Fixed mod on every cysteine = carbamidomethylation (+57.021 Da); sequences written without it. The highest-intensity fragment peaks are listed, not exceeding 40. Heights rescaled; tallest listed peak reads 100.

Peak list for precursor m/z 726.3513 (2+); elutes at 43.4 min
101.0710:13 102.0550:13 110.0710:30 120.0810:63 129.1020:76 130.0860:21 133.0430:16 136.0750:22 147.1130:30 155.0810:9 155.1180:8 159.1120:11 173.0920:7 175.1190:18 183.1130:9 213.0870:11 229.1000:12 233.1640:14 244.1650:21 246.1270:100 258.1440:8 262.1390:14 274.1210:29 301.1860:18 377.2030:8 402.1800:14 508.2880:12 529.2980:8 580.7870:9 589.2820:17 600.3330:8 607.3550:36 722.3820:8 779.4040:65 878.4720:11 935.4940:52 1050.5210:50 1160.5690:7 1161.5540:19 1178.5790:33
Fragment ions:
  175.1190 y1 +R
  508.2880 y4 +SFV
  607.3550 y5 +V
  722.3820 y6 +D
  779.4040 y7 +G
  878.4720 y8 +V
  935.4940 y9 +G
  1050.5210 y10 +D
  1178.5790 y11 +Q
  274.1210 b2 +CL
  402.1800 b3 +Q
  1160.5690 y11-18
  1161.5540 y11-17
  580.7870 y11-18^2+
  133.0430 a1
  246.1270 a2
  101.0710 imm Q
  120.0810 imm F
Interpretation: CLQDGVGDVSFVR
Reliability: confident
Chemical formula: C61H98N18O21S; Precursor error: +0.4 ppm; Precursor neutral mass: 1450.688 Da; Order not fixed by the main ion series: C1-L2, S10-V12

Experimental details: Digestion enzyme: trypsin. MS used: Q Exactive HF-X.